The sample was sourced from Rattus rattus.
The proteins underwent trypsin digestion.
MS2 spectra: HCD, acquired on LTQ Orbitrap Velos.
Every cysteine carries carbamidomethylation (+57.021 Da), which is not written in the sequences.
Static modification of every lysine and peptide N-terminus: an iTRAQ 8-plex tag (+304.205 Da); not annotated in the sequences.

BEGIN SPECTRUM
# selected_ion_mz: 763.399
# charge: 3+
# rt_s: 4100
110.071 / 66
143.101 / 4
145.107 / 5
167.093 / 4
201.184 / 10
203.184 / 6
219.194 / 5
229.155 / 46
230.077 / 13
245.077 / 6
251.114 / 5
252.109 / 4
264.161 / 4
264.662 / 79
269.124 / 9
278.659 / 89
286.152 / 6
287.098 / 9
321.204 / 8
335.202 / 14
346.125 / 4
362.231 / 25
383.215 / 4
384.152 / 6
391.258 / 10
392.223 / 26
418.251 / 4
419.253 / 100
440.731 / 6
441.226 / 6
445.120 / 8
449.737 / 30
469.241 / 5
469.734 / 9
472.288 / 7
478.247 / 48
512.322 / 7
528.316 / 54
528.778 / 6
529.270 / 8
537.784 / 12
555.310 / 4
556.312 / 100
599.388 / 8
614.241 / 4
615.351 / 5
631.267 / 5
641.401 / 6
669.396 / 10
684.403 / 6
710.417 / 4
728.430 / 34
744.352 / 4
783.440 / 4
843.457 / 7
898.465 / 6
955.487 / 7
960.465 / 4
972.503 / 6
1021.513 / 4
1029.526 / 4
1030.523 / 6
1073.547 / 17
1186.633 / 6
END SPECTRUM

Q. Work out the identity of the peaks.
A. 229.155: y2 +PL; 599.388: y5 +RLT; 728.430: y6 +E; 843.457: y7 +D; 972.503: y8 +E; 1073.547: y9 +T; 1186.633: y10 +L; 362.231: b1 +G; 419.253: b2 +G; 556.312: b3 +H; 278.659: b3(2+); 669.396: b4 +I; 335.202: b4(2+); 783.440: b5 +N; 392.223: b5(2+); 898.465: b6 +D; 449.737: b6(2+); 955.487: b7 +G; 478.247: b7(2+); 1030.523: b16(2+); 710.417: y6-H2O; 383.215: b5-H2O(2+); 440.731: b6-H2O(2+); 441.226: b6-NH3(2+); 469.241: b7-H2O(2+); 469.734: b7-NH3(2+); 1021.513: b16-H2O(2+); 391.258: a2; 528.316: a3; 641.401: a4; 230.077: int. ND; 245.077: int. ED; 286.152: int. ER; 287.098: int. NDG; 346.125: int. TED; 110.071: imm. H

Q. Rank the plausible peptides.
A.
1) GGHINDGFLTEDERLTPL, 99%